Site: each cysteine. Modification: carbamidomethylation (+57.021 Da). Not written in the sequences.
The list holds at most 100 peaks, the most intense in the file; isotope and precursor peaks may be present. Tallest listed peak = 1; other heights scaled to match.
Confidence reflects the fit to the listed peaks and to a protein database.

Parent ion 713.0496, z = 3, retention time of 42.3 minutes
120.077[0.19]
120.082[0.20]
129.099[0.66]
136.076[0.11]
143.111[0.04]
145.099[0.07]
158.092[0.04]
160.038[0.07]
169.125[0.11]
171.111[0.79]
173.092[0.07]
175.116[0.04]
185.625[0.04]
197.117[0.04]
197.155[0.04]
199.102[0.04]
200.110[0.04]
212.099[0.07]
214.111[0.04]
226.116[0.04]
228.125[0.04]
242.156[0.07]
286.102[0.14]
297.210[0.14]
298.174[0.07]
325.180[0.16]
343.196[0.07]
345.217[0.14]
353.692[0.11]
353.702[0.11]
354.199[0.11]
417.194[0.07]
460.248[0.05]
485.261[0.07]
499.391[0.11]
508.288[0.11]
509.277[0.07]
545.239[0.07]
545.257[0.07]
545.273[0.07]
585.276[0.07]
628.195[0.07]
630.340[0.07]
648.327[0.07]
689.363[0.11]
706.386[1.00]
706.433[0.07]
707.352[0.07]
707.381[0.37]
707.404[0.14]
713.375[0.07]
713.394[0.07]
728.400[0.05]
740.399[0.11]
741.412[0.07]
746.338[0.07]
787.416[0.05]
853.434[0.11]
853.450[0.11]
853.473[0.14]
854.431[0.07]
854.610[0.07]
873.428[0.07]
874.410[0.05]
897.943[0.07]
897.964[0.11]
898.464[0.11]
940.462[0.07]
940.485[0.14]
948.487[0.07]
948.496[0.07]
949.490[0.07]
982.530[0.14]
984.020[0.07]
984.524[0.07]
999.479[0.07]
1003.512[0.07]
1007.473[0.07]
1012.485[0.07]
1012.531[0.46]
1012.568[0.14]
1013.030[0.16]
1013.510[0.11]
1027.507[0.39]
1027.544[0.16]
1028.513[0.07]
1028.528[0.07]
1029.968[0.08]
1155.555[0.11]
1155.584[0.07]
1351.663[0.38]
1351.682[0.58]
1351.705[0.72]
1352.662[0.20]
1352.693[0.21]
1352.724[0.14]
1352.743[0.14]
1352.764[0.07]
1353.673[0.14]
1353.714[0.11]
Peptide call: IGATSDLKPVQSSFPTYLGR, probability 0.99
PTMs: none | Monoisotopic mass: 2136.1215 Da | Error: +2.5 ppm | Share of listed intensity explained: 51% | Bonds covered: 15 of 19 | Neutral mass: 2136.127 Da
Assignments:
immonium F	120.082
immonium Y	136.076
internal AT-CO	145.099
y1-NH3	158.092
b2	171.111
internal AT	173.092
y1	175.116
b3	242.156
b4-H2O	325.180
b4	343.196
y3	345.217
y6^2	353.702
internal TSDL	417.194
y4	508.288
b6	545.257
y6-NH3	689.363
y6	706.386
p-NH3^3	707.352
y6 13C	707.381
y13^2	740.399
y7	853.450
y16^2	897.964
y16^2 13C	898.464
y8	940.485
y17^2	948.496
b10	982.530
y18^2	984.020
y18^2 13C	984.524
y19-H2O^2	1003.512
y19^2	1012.531
y19^2 13C	1013.030
y9	1027.507
y9 13C	1028.513
y10	1155.584
y12	1351.705
y12 13C	1352.693
y12 13C	1352.724

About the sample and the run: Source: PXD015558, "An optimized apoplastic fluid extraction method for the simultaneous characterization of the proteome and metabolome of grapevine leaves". The sample originates from Vitis vinifera. The study optimises a vacuum-infiltration-centrifugation method to extract apoplastic fluid from grapevine leaves for simultaneous proteome and metabolome profiling. Two cultivars, Trincadeira and Regent, were sampled from clonal plants. Proteins were fractionated by 1D gel and digested in-gel. Recorded for this sample: material: leaf apoplastic fluid; extract: apoplastic proteins, methanol/ammonium acetate precipitated, in-gel trypsin digest. Protease used: trypsin. The instrument used was TripleTOF 6600.